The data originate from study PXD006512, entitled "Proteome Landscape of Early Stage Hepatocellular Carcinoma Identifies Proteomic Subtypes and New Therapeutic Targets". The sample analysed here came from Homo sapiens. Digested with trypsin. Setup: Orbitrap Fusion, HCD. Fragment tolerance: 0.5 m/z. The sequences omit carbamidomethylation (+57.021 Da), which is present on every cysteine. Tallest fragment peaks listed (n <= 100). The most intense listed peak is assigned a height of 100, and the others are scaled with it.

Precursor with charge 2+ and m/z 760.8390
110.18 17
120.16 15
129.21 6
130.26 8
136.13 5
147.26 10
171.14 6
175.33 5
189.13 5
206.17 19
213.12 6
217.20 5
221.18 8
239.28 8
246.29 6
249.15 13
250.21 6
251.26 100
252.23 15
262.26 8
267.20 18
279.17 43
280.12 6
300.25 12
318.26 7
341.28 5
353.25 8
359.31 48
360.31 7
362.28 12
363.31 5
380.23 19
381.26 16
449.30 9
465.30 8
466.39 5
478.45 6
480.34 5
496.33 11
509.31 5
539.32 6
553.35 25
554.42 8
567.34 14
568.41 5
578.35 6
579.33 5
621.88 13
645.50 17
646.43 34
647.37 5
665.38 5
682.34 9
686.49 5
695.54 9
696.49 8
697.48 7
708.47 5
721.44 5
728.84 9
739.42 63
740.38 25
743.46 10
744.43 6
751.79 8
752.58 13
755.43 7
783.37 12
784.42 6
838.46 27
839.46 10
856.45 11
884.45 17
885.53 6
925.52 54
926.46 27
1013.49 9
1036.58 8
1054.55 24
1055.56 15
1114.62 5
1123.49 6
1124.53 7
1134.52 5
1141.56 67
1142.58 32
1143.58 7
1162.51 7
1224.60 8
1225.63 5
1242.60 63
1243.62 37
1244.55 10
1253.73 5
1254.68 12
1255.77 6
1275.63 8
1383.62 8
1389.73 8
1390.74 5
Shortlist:
- MFTSESVGEGHPDK (confident, 99%)
PTMs: none | Calculated monoisotopic mass: 1519.6613 Da | Error: +1.4 ppm | Matched intensity: 64% | Backbone bonds with an ion: 13 of 13 | Protein match: S-adenosylmethionine synthase isoform type-1 (MAT1A, Q00266) | Location: 19-32 | Residues the ladder does not order: none
Annotation:
  110.18 imm H
  120.16 imm F
  129.21 y1-H2O
  147.26 y1
  251.26 a2
  262.26 y2
  279.17 b2
  341.28 y3-H2O
  359.31 y3
  360.31 y3 M+1
  362.28 b3-H2O
  380.23 b3
  449.30 b4-H2O
  496.33 y4
  553.35 y5
  554.42 y5 M+1
  578.35 b5-H2O
  621.88 y12++
  682.34 y6
  695.54 y13++
  721.44 y7-H2O
  739.42 y7
  740.38 y7 M+1
  751.79 precursor-H2O++
  838.46 y8
  839.46 b8
  925.52 y9
  926.46 y9 M+1
  1036.58 y10-H2O
  1054.55 y10
  1055.56 y10 M+1
  1123.49 y11-H2O
  1124.53 y11-NH3
  1134.52 a11
  1141.56 y11
  1142.58 y11 M+1
  1162.51 b11
  1224.60 y12-H2O
  1242.60 y12
  1243.62 y12 M+1
  1389.73 y13
  1390.74 y13 M+1